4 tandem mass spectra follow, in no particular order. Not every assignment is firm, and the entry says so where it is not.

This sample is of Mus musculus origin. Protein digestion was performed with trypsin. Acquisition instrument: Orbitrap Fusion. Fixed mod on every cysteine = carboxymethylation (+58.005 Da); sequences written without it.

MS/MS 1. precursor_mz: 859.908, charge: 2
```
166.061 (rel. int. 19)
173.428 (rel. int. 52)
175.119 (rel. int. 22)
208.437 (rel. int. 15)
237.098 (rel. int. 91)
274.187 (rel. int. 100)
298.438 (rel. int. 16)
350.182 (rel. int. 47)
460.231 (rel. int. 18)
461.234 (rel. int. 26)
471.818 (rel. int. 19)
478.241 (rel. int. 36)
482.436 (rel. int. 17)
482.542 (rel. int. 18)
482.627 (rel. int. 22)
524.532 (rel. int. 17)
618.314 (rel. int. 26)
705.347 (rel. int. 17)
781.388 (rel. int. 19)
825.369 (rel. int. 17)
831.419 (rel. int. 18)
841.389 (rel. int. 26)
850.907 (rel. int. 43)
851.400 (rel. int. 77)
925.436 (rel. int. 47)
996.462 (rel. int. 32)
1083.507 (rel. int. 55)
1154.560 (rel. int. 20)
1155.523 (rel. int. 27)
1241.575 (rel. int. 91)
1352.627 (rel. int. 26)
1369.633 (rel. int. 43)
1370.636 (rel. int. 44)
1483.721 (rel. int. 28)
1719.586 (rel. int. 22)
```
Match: [Formyl]-HALQSASAGSGSFTDVR (high, 90%)
Chemical formula: C71H111N23O27; Bond coverage: 10 of 16; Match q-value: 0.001
Assigned peaks: b1 = 166.061; y1 = 175.119; b2 = 237.098; y2 = 274.187; b3 = 350.182; b4-H2O = 460.231; b4 = 478.241; y7 = 781.388; prec-H2O^2 = 850.907; b9 = 851.400; y9 = 925.436; y11 = 1083.507; y13 = 1241.575; y14 = 1369.633; y14 isotope = 1370.636

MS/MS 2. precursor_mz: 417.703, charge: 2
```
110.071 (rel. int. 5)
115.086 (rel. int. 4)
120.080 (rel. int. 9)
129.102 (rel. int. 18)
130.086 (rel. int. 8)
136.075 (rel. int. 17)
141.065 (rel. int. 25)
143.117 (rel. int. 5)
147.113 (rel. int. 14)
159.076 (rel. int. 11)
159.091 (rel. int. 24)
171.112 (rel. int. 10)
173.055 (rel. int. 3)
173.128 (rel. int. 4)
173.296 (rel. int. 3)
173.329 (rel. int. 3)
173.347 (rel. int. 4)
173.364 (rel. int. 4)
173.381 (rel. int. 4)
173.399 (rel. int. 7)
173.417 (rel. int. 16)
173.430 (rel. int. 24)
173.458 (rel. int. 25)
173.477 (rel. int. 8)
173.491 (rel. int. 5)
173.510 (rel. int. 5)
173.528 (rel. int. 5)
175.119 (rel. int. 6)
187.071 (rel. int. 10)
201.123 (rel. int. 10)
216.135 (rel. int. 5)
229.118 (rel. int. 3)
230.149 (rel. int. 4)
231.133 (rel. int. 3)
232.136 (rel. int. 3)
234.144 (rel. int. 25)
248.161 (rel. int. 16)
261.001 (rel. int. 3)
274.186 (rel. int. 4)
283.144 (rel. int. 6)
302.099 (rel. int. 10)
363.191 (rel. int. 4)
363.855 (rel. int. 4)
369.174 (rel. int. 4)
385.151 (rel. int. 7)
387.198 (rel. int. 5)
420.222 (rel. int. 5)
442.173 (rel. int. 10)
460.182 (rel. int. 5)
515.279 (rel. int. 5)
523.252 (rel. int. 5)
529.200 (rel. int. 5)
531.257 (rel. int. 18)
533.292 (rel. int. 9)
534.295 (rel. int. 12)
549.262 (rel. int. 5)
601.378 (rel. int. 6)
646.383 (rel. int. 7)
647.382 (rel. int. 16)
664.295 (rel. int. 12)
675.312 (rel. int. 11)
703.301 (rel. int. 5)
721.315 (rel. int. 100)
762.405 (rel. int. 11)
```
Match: IGDT[Formyl]WSK (high, 90%)
Chemical formula: C37H55N9O13; Bond coverage: 6 of 6; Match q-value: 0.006
Assigned peaks: y1-H2O = 129.102; y1-NH3 = 130.086; a2 = 143.117; y1 = 147.113; imm W = 159.091; b2 = 171.112; y2-H2O = 216.135; y2 = 234.144; internal GDT[Formyl] = 302.099; y3 = 420.222; y4-H2O = 531.257; y4 = 549.262; y5 = 664.295; y6-H2O = 703.301; y6 = 721.315

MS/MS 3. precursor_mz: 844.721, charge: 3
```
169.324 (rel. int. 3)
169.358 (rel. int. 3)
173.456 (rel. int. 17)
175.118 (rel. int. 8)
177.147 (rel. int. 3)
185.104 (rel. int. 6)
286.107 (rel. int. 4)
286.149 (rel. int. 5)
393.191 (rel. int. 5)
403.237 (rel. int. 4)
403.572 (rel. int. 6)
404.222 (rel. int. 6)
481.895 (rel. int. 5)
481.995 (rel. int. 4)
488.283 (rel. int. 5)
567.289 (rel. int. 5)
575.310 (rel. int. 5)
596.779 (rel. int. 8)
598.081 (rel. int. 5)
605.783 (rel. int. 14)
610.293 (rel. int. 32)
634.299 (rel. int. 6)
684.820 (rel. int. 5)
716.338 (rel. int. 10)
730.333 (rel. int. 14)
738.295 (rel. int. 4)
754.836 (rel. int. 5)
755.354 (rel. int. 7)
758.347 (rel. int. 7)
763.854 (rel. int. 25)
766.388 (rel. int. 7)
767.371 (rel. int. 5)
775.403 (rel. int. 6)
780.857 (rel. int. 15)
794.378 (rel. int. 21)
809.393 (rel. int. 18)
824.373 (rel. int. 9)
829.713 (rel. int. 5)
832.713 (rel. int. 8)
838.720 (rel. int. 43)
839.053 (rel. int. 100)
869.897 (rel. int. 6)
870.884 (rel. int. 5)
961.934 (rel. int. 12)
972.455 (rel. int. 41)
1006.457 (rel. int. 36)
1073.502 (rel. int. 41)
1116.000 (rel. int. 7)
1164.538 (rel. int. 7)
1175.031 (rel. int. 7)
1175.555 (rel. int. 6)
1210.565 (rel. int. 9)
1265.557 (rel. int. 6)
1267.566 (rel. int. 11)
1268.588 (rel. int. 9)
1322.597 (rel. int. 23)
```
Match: [Formyl]-RPGAAEPSPDGTTGHTYNQYTQR (moderate, 75%); or another sequence or form (very low, 25%)
Assigned peaks: y1 = 175.118; b1 = 185.104; y2-NH3 = 286.149; b4-NH3 = 393.191; y3 = 404.222; y4 = 567.289; y9-H2O^2 = 596.779; y9^2 = 605.783; b6 = 610.293; y10^2 = 634.299; y11^2 = 684.820; b15^2 = 730.333; y13-H2O^2 = 754.836; y13^2 = 763.854; a8 = 766.388; b16^2 = 780.857; b8 = 794.378; y6 = 809.393; prec-H2O^3 = 838.720; prec-NH3^3 = 839.053; y15^2 = 869.897; y17^2 = 961.934; y7 = 972.455; b10 = 1006.457; y8 = 1073.502; b12 = 1164.538; y9 = 1210.565; b13 = 1265.557; y10 = 1267.566; b14 = 1322.597

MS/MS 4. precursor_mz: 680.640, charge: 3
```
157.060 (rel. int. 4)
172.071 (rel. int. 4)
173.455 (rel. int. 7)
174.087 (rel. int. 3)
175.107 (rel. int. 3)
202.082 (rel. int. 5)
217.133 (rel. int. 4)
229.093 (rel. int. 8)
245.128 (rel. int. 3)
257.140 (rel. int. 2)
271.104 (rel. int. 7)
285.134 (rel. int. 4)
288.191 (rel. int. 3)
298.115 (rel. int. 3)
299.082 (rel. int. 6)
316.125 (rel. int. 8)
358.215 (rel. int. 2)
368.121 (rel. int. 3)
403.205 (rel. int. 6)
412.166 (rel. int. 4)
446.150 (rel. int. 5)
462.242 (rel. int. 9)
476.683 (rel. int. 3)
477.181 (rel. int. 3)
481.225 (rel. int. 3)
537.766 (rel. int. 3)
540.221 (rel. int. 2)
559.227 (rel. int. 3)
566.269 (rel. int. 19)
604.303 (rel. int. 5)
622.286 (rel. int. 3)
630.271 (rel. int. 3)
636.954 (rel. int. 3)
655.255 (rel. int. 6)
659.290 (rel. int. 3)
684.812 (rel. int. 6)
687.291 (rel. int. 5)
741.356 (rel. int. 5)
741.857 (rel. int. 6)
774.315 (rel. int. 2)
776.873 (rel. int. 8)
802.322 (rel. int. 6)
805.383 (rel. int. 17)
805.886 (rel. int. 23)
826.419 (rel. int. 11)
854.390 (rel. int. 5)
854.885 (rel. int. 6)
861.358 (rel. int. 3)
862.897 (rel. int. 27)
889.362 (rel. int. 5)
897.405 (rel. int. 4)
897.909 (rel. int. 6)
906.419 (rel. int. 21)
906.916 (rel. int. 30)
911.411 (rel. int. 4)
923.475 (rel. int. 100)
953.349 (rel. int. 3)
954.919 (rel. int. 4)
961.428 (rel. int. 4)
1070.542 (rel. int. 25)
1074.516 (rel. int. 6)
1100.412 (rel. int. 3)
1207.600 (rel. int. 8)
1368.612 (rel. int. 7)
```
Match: GGNSN[Deamidated]GALCHFPFLYNNR (very high, 98%)
Chemical formula: C89H126N26O28S; Bond coverage: 12 of 17; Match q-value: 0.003
Assigned peaks: internal GN = 172.071; internal NS-CO = 174.087; internal NS = 202.082; internal FP-CO = 217.133; b3 = 229.093; internal FP = 245.128; internal HF-CO = 257.140; internal HF = 285.134; b4-H2O = 298.115; internal CH = 299.082; b4 = 316.125; internal PFL = 358.215; y3 = 403.205; internal LCH = 412.166; internal CHF = 446.150; y7^2 = 462.242; b10-H2O^2 = 476.683; b10-NH3^2 = 477.181; b11^2 = 559.227; y4 = 566.269; y9^2 = 604.303; y10^2 = 684.812; y11^2 = 741.356; y11^2 isotope = 741.857; y12^2 = 776.873; y13^2 = 805.383; y13^2 isotope = 805.886; y6 = 826.419; y14-NH3^2 = 854.390; y14-NH3^2 isotope = 854.885; y14^2 = 862.897; y15-H2O^2 = 897.405; y15-NH3^2 = 897.909; y15^2 = 906.419; y15^2 isotope = 906.916; y7 = 923.475; b10-NH3 = 953.349; y16-NH3^2 = 954.919; y8 = 1070.542; b11-NH3 = 1100.412; y9 = 1207.600; y10 = 1368.612